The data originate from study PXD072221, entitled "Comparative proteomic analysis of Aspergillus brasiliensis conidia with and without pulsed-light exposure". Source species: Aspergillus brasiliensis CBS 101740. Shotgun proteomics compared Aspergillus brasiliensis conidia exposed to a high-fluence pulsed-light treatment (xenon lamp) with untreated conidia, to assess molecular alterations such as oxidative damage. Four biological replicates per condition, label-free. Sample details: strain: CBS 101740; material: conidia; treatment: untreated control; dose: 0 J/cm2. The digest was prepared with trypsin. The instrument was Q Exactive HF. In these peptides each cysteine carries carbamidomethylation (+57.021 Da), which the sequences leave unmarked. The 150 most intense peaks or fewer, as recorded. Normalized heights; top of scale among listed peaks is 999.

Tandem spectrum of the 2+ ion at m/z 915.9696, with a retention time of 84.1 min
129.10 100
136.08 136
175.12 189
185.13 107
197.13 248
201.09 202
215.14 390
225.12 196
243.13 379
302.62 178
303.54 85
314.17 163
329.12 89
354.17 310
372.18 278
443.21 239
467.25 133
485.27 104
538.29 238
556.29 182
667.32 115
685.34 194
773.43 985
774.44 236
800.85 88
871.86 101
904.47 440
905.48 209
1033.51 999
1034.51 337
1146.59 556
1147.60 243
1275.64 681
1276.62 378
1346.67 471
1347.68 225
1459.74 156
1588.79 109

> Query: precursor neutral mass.
Subtract 1.00728 from the m/z and multiply the result by 2: 1829.925 Da.

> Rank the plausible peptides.
EIELAEIEMPGLMSIR, probability 0.99

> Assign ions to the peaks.
175.12 [y1], 185.13 [int(LA)], 201.09 [int(AE)], 215.14 [a2], 225.12 [b2-H2O], 243.13 [b2], 314.17 [int(ELA)], 354.17 [b3-H2O], 372.18 [b3], 443.21 [int(ELAE)], 467.25 [b4-H2O], 485.27 [b4], 538.29 [b5-H2O], 556.29 [b5], 667.32 [b6-H2O], 685.34 [b6], 773.43 [y7], 774.44 [y7 M+1], 904.47 [y8], 905.48 [y8 M+1], 1033.51 [y9], 1034.51 [y9 M+1], 1146.59 [y10], 1147.60 [y10 M+1], 1275.64 [y11], 1346.67 [y12], 1347.68 [y12 M+1], 1459.74 [y13], 1588.79 [y14]

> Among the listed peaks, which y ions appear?
y1, y7, y8, y9, y10, y11, y12, y13 and y14.

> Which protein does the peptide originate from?
Adenosylhomocysteinase (ASPBRDRAFT_523937, A0A1L9UR08), residues 22 to 37.